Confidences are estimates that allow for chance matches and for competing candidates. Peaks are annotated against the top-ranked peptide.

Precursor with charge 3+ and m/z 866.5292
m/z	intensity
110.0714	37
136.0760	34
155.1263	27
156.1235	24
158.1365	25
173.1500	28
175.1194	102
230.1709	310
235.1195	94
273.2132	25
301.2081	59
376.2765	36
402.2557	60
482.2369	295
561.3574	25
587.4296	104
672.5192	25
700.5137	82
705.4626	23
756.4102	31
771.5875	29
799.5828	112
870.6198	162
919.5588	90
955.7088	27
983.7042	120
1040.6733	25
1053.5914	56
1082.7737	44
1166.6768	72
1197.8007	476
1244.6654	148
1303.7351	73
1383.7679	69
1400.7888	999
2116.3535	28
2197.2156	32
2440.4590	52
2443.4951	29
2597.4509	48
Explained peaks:
1400.7888 y(10)
1197.8007 b(7)
230.1709 tag ion
482.2369 y(4)
870.6198 b(4)
983.7042 b(5)
799.5828 b(3)
587.4296 b(1)
175.1194 y(1)
235.1195 internal-PH
919.5588 internal-PHIK[TMT6plex]VD
700.5137 b(2)
1303.7351 y(9)
1166.6768 y(8)
1383.7679 y(10)-NH3
1053.5914 y(7)
1082.7737 b(6)
110.0714 imm(H)
136.0760 imm(Y)
771.5875 a(3)
2116.3535 b(13)
955.7088 a(5)
672.5192 a(2)
705.4626 internal-PHIK[TMT6plex]
Interpretation: [TMT6plex]-K[TMT6plex]LVAIVDPHIK[TMT6plex]VDSGYR
Probability: 99%
Not ruled out: none in contention
Bond coverage: 12 of 16
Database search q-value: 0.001
Protein: Neutral alpha-glucosidase AB (GANAB, Q14697)
Position in protein: 462-478
Protein's organism: Homo sapiens
Order not fixed by the main ion series: K11-D13, S14-Y16

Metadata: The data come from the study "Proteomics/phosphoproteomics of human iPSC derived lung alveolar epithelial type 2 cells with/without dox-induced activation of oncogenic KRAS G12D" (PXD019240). The sample was obtained from Homo sapiens. Digested with trypsin. Data acquired on Q Exactive HF-X. Fragments with a clear isotope pattern were recalculated as singly charged ions.